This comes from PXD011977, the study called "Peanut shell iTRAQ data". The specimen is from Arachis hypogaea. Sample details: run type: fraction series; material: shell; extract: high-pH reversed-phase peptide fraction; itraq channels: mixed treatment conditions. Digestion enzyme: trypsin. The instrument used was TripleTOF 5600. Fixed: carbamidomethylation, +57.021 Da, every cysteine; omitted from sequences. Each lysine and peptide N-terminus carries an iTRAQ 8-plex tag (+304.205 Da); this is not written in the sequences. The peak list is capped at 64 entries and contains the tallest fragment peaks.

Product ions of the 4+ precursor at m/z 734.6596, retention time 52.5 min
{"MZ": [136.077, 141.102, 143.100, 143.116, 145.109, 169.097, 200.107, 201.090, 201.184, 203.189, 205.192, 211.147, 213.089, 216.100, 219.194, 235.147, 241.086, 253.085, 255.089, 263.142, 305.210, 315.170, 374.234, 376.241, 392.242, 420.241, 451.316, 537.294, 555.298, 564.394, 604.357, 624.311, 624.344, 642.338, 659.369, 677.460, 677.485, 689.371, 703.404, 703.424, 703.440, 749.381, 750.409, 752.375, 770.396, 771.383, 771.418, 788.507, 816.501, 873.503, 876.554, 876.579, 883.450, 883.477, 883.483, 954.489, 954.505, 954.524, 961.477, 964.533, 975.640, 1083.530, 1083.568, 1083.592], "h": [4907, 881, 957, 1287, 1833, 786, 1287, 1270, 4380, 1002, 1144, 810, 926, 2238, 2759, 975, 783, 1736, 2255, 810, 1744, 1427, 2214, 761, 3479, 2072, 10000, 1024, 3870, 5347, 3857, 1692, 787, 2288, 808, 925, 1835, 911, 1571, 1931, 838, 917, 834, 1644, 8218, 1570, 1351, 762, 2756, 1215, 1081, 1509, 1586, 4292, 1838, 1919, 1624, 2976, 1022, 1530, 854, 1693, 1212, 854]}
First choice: SYSQLAEETGLTNVYVAQLLK (confidence 99%)
Molecular formula: C118[13C]14H215N31[15N]2O41
Precursor error: -2.4 ppm
Cleavages seen: 12 of 20
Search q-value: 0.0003
From protein: Cyanate hydratase (CYN, A0A445C853)
Location: 23-43
Precursor neutral mass: 2934.609 Da
Residues the ladder does not order: E8-Y15, A17-Q18
Explained peaks: 451.316 y1; 564.394 y2; 677.485 y3; 876.579 y5; 975.640 y6; 392.242 b1; 555.298 b2; 642.338 b3; 770.396 b4; 883.483 b5; 954.524 b6; 1083.568 b7; 788.507 y4-NH3; 537.294 b2-H2O; 752.375 b4-H2O; 136.077 immonium Y; 305.210 cleaved tag